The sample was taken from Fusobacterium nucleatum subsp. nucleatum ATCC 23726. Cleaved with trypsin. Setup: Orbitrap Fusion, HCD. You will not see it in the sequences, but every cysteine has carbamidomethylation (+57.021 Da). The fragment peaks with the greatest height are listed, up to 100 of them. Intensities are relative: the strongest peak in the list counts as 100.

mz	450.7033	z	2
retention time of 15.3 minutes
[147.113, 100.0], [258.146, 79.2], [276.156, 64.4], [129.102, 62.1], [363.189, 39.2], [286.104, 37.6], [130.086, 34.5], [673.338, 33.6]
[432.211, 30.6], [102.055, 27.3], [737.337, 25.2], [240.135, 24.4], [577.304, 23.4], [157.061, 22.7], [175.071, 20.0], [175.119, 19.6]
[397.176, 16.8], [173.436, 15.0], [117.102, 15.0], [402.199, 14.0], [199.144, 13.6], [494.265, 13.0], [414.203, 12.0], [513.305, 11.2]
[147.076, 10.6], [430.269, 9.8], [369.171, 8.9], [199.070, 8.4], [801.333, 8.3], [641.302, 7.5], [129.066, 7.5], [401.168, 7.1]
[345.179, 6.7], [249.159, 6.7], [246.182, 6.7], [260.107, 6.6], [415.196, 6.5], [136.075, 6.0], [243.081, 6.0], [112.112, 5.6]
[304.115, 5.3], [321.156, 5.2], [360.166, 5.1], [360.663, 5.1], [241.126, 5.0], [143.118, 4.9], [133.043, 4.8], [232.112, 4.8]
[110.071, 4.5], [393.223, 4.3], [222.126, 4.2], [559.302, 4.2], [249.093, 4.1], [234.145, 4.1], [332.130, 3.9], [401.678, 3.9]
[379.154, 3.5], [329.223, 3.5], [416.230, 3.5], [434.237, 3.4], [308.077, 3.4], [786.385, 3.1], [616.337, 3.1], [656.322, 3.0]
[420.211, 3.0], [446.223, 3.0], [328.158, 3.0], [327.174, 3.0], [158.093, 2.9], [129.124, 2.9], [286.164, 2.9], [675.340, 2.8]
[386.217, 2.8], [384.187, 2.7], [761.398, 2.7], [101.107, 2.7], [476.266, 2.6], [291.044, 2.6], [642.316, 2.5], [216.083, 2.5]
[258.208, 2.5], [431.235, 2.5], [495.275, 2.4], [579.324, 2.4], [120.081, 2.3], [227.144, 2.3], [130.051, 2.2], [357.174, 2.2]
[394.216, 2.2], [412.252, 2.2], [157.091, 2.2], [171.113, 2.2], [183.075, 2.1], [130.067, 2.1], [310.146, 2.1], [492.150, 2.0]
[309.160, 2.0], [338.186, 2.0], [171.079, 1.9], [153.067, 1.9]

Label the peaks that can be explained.
immonium K (101.11), y1-H2O (129.10), y1-NH3 (130.09), immonium C(cam) (133.04), y1 (147.11), a2 (232.11), y2 (246.18), b2 (260.11), y5++ (321.16), y6-CH4SO++ (369.17), a3 (379.15), y3 (393.22), y6++ (401.17), y4-CH4SO (430.27), y4 (494.27), y5-CH4SO (577.30), y5 (641.30), y6-CH4SO (737.34), y6 (801.33)

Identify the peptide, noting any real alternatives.
1. VCM[Oxidation]TM[Oxidation]VK 0.99

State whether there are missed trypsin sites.
No.

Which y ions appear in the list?
y1, y2, y3, y4, y5 and y6.

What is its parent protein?
N-acetylglucosamine-6-phosphate deacetylase (nagA, D5RCG4), residues 372 to 378.

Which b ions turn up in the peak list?
b2.